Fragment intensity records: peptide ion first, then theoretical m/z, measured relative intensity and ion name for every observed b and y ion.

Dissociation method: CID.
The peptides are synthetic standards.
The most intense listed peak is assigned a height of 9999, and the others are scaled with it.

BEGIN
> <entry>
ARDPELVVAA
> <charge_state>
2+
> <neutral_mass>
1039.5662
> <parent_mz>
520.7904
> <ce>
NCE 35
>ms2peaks
161.092(400) "y2+",
260.160(600) "y3+",
359.229(200) "y4+",
391.214(500) "b7++",
440.748(3899) "b8++",
476.267(9999) "b9++",
485.272(100) "y9++",
682.352(200) "b6+",
781.420(1700) "b7+",
880.489(1800) "b8+"
END

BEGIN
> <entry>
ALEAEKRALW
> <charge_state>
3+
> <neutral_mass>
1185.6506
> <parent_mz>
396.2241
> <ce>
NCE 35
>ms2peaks
185.128(800) "b2+",
205.097(100) "y1+",
337.211(200) "y5++",
385.208(200) "b4+",
437.251(500) "y7++",
491.788(200) "b9++",
501.772(9999) "y8++",
558.314(600) "y9++"
END

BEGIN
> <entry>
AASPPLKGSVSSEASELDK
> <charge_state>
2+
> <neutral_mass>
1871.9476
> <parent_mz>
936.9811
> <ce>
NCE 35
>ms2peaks
375.224(700) "y3+",
424.219(100) "b5+",
504.266(300) "y4+",
537.303(400) "b6+",
591.298(600) "y5+",
641.836(100) "b14++",
662.336(900) "y6+",
665.398(300) "b7+",
668.833(300) "y13++",
722.420(300) "b8+",
725.375(200) "y14++",
749.873(1300) "b16++",
773.902(400) "y15++",
791.378(300) "y7+",
806.415(100) "b17++",
809.452(300) "b9+",
822.428(9999) "y16++",
863.928(400) "b18++",
865.944(3300) "y17++",
878.410(500) "y8+",
901.463(200) "y18++",
908.520(700) "b10+",
965.442(1100) "y9+",
995.552(200) "b11+",
1064.511(500) "y10+",
1082.584(200) "b12+",
1151.543(700) "y11+",
1208.564(5097) "y12+",
1211.627(700) "b13+",
1282.664(400) "b14+",
1336.659(1100) "y13+",
1369.696(200) "b15+",
1449.743(300) "y14+",
1498.738(600) "b16+",
1546.796(900) "y15+",
1611.822(300) "b17+",
1643.849(200) "y16+",
1726.849(600) "b18+"
END

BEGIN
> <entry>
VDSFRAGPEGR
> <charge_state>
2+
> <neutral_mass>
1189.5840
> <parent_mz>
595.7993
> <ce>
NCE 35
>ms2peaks
215.103(100) "b2+",
232.140(1000) "y2+",
458.236(100) "y4+",
480.233(200) "b9++",
488.752(9999) "y9++",
515.257(400) "y5+",
586.294(1100) "y6+",
605.304(200) "b5+",
676.341(100) "b6+",
959.458(1500) "b9+",
1016.480(100) "b10+"
END

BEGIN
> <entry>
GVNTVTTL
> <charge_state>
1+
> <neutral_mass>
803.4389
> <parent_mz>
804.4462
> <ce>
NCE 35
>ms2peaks
271.140(141) "b3+",
372.188(1267) "b4+",
433.266(282) "y4+",
471.256(9296) "b5+",
534.313(423) "y5+",
572.304(5068) "b6+",
648.356(845) "y6+",
673.352(9999) "b7+"
END

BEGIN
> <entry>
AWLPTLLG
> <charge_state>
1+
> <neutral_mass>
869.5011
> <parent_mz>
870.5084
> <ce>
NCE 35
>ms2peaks
371.208(200) "b3+",
500.308(5297) "y5+",
569.308(300) "b5+",
613.392(1100) "y6+",
682.392(6298) "b6+",
795.476(9999) "b7+"
END

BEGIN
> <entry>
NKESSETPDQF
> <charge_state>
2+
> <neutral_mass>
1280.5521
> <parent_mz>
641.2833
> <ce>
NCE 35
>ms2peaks
243.145(500) "b2+",
294.145(600) "y2+",
372.188(500) "b3+",
409.172(200) "y3+",
459.220(1400) "b4+",
494.715(400) "b9++",
506.225(9999) "y4+",
546.252(700) "b5+",
558.744(5200) "b10++",
584.262(300) "y10++",
607.272(6498) "y5+",
675.294(5800) "b6+",
736.315(400) "y6+",
776.342(9999) "b7+",
823.347(1300) "y7+",
873.395(200) "b8+",
910.379(600) "y8+",
988.422(1200) "b9+",
1039.422(1400) "y9+",
1116.480(500) "b10+"
END

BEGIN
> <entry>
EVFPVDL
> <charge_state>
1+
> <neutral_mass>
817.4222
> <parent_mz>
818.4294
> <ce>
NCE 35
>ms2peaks
376.187(200) "b3+",
443.250(9999) "y4+",
473.239(200) "b4+",
572.308(900) "b5+",
590.318(3999) "y5+",
687.335(1100) "b6+"
END

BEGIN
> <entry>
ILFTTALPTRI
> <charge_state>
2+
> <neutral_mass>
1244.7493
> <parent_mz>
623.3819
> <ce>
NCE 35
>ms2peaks
227.175(700) "b2+",
288.203(100) "y2+",
374.244(400) "b3+",
389.251(100) "y3+",
475.292(500) "b4+",
486.303(9999) "y4+",
510.298(900) "y9++",
557.835(6601) "b10++",
566.840(400) "y10++",
576.339(700) "b5+",
599.388(3899) "y5+",
647.376(2199) "b6+",
670.425(3300) "y6+",
760.460(4099) "b7+",
771.472(1500) "y7+",
872.520(1700) "y8+",
958.561(100) "b9+",
1019.588(2300) "y9+",
1114.662(300) "b10+"
END

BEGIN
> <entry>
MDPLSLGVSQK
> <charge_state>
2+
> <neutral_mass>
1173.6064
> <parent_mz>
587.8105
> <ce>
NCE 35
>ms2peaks
247.075(500) "b2+",
362.203(700) "y3+",
457.212(300) "b4+",
461.272(200) "y4+",
464.777(9999) "y9++",
518.293(1000) "y5+",
522.290(200) "y10++",
544.244(300) "b5+",
631.377(500) "y6+",
657.328(500) "b6+",
714.349(100) "b7+",
718.409(1200) "y7+",
813.417(700) "b8+",
831.493(200) "y8+",
928.546(1800) "y9+",
1043.573(200) "y10+"
END